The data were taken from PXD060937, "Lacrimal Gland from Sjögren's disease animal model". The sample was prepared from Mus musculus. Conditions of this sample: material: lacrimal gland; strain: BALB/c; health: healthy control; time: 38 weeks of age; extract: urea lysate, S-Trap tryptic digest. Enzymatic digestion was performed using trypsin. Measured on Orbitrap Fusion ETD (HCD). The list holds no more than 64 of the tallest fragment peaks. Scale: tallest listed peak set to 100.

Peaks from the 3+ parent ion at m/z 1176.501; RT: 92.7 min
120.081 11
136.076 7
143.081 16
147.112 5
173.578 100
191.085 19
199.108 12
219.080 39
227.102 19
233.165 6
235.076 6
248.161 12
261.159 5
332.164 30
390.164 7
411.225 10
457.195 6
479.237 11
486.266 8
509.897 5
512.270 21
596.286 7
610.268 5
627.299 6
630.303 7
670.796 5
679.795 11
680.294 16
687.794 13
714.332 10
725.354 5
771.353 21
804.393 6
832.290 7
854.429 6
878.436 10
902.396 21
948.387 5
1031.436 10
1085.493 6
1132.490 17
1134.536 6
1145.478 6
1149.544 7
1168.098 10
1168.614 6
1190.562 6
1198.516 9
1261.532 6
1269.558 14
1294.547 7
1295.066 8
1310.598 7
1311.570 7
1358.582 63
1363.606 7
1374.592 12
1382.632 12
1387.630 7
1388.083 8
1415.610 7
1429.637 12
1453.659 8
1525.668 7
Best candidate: SMLFM(+15.99)QWGQIVDHDMDFAPETEMGSDTYTK via the M+1 peak [35%] or SMLFMQW(+15.99)GQ(+0.98)IVDHDMDFAPETEMGSDTYTK [20%] or SMLFM(+15.99)QWGQ(+0.98)IVDHDMDFAPETEMGSDTYTK [20%]
Neutral mass: 3526.481 Da (M+1 peak)
Explained peaks, taking the likeliest candidate:
F immonium 120.081
Y immonium 136.076
y1+ 147.112
a2+ 191.085
internal PE-CO 199.108
b2+ 219.080
internal PE 227.102
internal LF-CO 233.165
y2+ 248.161
internal LF 261.159
b3+ 332.164
y3+ 411.225
internal PETE 457.195
b4+ 479.237
y4+ 512.270
y5-NH3+ 610.268
y5+ 627.299
y12-H2O++ 670.796
y12++ 679.795
y12++ isotope 680.294
y6+ 714.332
y7+ 771.353
y8+ 902.396
y9+ 1031.436
y10+ 1132.490
y11+ 1261.532
y12+ 1358.582
y13+ 1429.637